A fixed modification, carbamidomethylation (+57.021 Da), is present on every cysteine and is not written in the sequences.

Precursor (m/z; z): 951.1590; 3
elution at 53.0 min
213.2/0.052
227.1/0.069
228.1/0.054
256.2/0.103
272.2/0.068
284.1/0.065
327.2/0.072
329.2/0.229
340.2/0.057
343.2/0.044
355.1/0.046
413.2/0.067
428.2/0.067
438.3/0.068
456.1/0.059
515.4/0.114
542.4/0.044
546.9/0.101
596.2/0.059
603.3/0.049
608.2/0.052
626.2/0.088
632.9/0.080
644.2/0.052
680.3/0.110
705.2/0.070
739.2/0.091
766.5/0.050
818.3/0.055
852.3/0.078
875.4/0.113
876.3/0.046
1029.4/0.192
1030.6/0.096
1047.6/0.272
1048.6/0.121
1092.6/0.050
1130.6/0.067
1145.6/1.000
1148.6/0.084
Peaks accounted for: y2 272.2; b12++ 632.9; b13-H2O++ 680.3; b7 or b14++ 739.2; b8 852.3; y7-H2O 875.4; y7-H2O isotope 876.3; y9-H2O 1029.4; y9 1047.6; y9 isotope 1048.6; y10-H2O 1130.6; y10 1148.6
Rank 1: GDPPKEDLPDAEIVNLTPGTMLYLPR
Match probability: 90%
Mods: none; Theoretical neutral mass: 2850.4473 Da; Precursor error: +2.7 ppm; Explained intensity: 31%; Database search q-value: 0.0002; Protein match: Uncharacterized protein YxbC (yxbC, P46327); Protein's organism: Bacillus subtilis

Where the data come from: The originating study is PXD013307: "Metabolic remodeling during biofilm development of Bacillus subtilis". Derived from Bacillus subtilis subsp. subtilis NCIB 3610 = ATCC 6051 = DSM 10. Sample conditions: strain: NCIB 3610; material: pellicle biofilm cells; time: 28 h. Cleavage enzyme: trypsin. Precursor fragmentation: HCD. The fragment scans are low resolution (about ±0.5 m/z).